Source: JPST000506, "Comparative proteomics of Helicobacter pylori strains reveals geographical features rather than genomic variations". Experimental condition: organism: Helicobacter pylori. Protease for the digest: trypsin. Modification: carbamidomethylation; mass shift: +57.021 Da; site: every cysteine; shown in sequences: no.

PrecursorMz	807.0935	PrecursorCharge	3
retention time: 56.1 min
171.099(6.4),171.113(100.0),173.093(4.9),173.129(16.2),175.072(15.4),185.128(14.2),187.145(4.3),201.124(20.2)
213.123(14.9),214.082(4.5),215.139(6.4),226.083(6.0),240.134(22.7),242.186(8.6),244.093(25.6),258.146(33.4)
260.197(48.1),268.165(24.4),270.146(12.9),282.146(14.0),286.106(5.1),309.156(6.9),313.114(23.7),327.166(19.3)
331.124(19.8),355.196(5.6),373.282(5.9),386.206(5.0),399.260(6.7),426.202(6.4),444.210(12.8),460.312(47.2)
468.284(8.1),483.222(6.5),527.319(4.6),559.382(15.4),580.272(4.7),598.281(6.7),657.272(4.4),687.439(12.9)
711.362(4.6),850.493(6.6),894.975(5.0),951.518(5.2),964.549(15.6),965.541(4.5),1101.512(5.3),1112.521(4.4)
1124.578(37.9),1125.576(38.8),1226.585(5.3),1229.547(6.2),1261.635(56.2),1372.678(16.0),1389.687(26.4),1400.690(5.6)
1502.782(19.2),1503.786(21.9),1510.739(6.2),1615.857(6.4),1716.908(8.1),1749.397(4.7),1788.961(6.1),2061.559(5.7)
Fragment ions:
171.113: b2
173.093: int AT
173.129: int IS-CO
175.072: int SS
185.128: int IA
187.145: y3++
201.124: int IS
215.139: int TL
240.134: b3-H2O
242.186: y2-H2O
258.146: b3
260.197: y2
327.166: b4-H2O
373.282: y3
399.260: int IATL
460.312: y4
559.382: y5
687.439: y6
850.493: y7
964.549: y8
1124.578: y9
1125.576: y9 iso1
1261.635: y10
1372.678: y11-NH3
1389.687: y11
1502.782: y12
1503.786: y12 iso1
1615.857: y13
1716.908: y14
Leading candidate: GISSSSIATLLQHCNYQVSILK (high)
PTMs: only the fixed ones | Chemical formula: C105H175N29O34S | Calculated mass: 2418.2577 Da | Precursor mass error: +0.4 ppm | Protein match: CTP synthase (pyrG, O25116) | Residues: 20-41 | Residues the ladder does not order: G1-I2, S4-A8, L21-K22